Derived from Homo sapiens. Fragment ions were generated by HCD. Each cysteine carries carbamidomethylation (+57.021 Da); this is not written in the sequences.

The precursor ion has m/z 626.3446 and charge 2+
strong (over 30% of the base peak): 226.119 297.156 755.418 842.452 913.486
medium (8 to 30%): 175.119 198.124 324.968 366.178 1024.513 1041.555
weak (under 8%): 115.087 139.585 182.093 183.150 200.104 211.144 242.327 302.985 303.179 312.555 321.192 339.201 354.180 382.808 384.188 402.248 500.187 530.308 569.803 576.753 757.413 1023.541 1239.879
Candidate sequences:
1. IPQASPQQVQR [secure]
Error: +1.2 ppm
Intensity explained: 88%
Bonds covered: 9 of 10
Source protein: 2-hydroxyacyl-CoA lyase 2 (ILVBL, A1L0T0)
Residues whose order the peaks leave open: P6-Q7
Assignments: y1+ at 175.119; a2+ at 183.150; PQ-CO internal at 198.124; QA internal at 200.104; b2+ at 211.144; PQ internal at 226.119; PQA internal at 297.156; y2+ at 303.179; b3-H2O+ at 321.192; b3+ at 339.201; PQQ internal at 354.180; PQAS internal at 384.188; y3+ at 402.248; y4+ at 530.308; y10++ at 569.803; y6+ at 755.418; y7+ at 842.452; y8+ at 913.486; y9-H2O+ at 1023.541; y9-NH3+ at 1024.513; y9+ at 1041.555